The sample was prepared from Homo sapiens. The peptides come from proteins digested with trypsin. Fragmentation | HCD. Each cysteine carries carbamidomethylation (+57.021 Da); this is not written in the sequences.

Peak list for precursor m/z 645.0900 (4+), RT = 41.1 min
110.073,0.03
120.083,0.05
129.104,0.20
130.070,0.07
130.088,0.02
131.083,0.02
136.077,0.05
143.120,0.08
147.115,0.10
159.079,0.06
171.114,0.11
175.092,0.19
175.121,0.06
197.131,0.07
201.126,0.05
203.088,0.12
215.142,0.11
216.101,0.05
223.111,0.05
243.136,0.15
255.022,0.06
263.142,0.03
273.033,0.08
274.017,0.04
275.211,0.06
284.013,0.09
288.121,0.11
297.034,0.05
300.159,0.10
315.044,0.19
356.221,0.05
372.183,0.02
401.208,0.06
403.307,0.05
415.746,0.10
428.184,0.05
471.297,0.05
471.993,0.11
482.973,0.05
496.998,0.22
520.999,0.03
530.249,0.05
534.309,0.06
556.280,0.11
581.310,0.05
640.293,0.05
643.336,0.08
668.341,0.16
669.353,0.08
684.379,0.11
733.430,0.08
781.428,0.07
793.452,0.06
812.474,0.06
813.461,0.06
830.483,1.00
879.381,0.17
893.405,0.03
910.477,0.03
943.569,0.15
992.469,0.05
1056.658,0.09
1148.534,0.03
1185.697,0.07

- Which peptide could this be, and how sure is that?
  MAGM[Oxidation]KESQISAEIELLPTNDKKK [probable]

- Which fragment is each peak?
  147.115	y1
275.211	y2
403.307	y3
733.430	y6
830.483	y7
415.746	y7++
943.569	y8
1056.658	y9
1185.697	y10
793.452	y14++
203.088	b2
879.381	b8
992.469	b9
640.293	b12++
129.104	y1-H2O
130.088	y1-NH3
812.474	y7-H2O
813.461	y7-NH3
175.092	a2
131.083	internal SA-CO
159.079	internal SA
201.126	internal IS
215.142	internal EI-CO
216.101	internal SQ
243.136	internal EI
288.121	internal SAE
356.221	internal IEL
372.183	internal EIE
401.208	internal ISAE
428.184	internal PTND
556.280	internal PTNDK
684.379	internal PTNDKK

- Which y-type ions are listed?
  y1, y2, y3, y6, y7, y8, y9, y10 and y14.

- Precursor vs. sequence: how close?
  The calculated value is m/z 645.0870, and the resulting error is +4.6 ppm.

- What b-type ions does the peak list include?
  b2, b8, b9 and b12.